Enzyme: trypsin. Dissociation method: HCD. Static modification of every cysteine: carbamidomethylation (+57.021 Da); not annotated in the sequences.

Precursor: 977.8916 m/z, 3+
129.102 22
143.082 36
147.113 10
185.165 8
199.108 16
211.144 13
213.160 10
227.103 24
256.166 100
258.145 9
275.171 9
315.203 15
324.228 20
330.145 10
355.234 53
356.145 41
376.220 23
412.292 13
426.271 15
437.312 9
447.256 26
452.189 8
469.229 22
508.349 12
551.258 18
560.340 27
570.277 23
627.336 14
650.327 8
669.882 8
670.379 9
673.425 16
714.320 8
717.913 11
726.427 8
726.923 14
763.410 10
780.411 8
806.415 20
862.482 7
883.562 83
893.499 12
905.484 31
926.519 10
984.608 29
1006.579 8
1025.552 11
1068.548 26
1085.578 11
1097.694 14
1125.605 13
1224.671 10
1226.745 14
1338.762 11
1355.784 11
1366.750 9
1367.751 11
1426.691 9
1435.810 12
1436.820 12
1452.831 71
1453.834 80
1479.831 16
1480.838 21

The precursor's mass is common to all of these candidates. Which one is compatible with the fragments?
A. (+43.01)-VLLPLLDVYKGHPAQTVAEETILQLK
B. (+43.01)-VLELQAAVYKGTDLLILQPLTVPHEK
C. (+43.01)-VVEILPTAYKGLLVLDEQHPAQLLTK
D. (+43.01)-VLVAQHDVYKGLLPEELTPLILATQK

Option D: (+43.01)-VLVAQHDVYKGLLPEELTPLILATQK. b and y ions with a match: 4 for A, 5 for B, 3 for C and 24 for D.

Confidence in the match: 99%
Marked peaks: b2 at 256.166 | y8 at 883.562 | y13 13C at 1453.834 | y13 at 1452.831 | b3 at 355.234 | int(PEE) at 356.145 | b1 at 143.082 | b8 at 905.484 | y9 at 984.608 | y5 at 560.340 | y4 at 447.256 | b9 at 1068.548 | int(PE) at 227.103 | y3 at 376.220 | int(PEELT) at 570.277 | y1-18 at 129.102 | int(LPEE) at 469.229 | b13 13C at 1480.838 | int(LLP) at 324.228 | b7 at 806.415 | int(TP) at 199.108 | b13 at 1479.831 | y6 at 673.425 | b4 at 426.271 | y10 at 1097.694 | y13^2 at 726.923 | b11^2 at 627.336 | y11 at 1226.745 | int(LP) at 211.144 | int(KGLL) at 412.292 | y13-17 13C at 1436.820 | int(PLILA) at 508.349 | y13-17 at 1435.810 | b12 13C at 1367.751 | y12 at 1355.784 | y24^2 at 1338.762 | y13-18^2 at 717.913 | int(LV) at 213.160 | y1 at 147.113 | y2-17 at 258.145 | y12-17^2 13C at 670.379 | y2 at 275.171 | b12 at 1366.750 | int(PLIL) at 437.312 | int(LV-28) at 185.165 | y12-17^2 at 669.882 | int(AQHD) at 452.189